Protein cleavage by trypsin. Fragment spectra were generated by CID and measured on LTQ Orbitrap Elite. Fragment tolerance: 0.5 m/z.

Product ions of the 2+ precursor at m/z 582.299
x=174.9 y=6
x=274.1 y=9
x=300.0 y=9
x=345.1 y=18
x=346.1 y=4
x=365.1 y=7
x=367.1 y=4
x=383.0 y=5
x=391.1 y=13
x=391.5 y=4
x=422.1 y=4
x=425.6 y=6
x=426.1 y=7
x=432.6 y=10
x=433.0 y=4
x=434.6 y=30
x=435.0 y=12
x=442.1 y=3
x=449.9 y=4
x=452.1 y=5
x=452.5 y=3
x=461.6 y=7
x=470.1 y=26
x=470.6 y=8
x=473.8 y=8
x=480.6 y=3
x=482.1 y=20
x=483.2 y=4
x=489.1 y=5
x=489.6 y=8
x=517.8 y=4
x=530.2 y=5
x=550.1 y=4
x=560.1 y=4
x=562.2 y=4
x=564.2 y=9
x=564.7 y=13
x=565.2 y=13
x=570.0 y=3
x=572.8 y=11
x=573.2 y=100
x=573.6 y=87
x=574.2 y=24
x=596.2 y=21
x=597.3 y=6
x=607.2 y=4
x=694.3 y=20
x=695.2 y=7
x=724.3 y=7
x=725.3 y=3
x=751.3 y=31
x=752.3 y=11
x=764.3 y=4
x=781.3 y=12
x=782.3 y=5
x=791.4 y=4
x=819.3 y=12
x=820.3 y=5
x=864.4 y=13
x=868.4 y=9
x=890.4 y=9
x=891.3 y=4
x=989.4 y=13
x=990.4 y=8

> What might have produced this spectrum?
1. (-17.03)-QIASGQNHAVR 99%

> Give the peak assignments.
  174.9 y1
  274.1 y2
  345.1 y3
  365.1 b4-H2O
  383.0 b4
  391.1 y7²⁺
  422.1 b5-H2O
  434.6 y8²⁺
  470.1 y9²⁺
  482.1 y4
  483.2 y4+i
  573.2 precursor-H2O²⁺
  596.2 y5
  597.3 y5+i
  724.3 y6
  725.3 y6+i
  764.3 y7-NH3
  781.3 y7
  782.3 y7+i
  819.3 b8
  820.3 b8+i
  868.4 y8
  890.4 b9
  891.3 b9+i
  989.4 b10
  990.4 b10+i

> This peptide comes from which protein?
Peptidoglycan-binding protein (A4A59_33410, A0A154I8U9, Rhizobium leguminosarum), residues 577 to 587 (not unique: other genes encoding it, 19).

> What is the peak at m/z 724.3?
That's y6 at m/z 724.3, in other words the last 6 residues (QNHAVR), charge 1+.

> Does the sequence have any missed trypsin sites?
Missed cleavages: none.